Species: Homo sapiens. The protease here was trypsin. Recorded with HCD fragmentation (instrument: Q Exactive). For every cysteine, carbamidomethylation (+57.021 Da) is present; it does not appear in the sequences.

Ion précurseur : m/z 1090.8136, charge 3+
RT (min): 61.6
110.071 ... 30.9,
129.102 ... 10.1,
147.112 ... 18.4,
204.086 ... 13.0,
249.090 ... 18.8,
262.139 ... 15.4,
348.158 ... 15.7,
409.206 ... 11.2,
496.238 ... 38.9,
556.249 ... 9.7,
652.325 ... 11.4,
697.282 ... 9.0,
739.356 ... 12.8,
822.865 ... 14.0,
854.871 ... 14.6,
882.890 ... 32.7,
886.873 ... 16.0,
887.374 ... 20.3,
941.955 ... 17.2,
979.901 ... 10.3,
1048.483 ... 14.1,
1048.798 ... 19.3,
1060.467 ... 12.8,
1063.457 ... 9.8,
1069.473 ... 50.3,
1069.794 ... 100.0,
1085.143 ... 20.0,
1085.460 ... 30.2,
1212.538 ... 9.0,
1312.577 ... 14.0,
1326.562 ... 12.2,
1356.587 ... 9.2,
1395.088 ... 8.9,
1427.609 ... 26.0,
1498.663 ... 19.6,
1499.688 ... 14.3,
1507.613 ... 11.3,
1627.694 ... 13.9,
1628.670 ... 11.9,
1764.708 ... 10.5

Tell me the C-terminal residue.
Lysine (K)

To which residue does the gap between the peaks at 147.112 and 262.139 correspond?
Peak-to-peak difference 115.027; matches aspartate (D), residue mass 115.027.

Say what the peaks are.
110.071 [immonium H], 129.102 [y1-H2O], 147.112 [y1], 249.090 [b2], 262.139 [y2], 348.158 [b3], 409.206 [y3], 496.238 [y4], 556.249 [b5], 652.325 [y6], 697.282 [b11^2], 739.356 [y7], 882.890 [y16^2], 886.873 [b14^2], 887.374 [b14^2 isotope], 979.901 [b16^2], 1060.467 [y19^2], 1069.473 [prec-CH4SO^3], 1085.143 [prec-NH3^3], 1312.577 [y12], 1427.609 [y13], 1498.663 [y14], 1627.694 [y15]

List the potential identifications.
M(ox)TVAHM(ox)WFDNQIHEADTTENQSGVSFDK
Reliability: very strong, 99%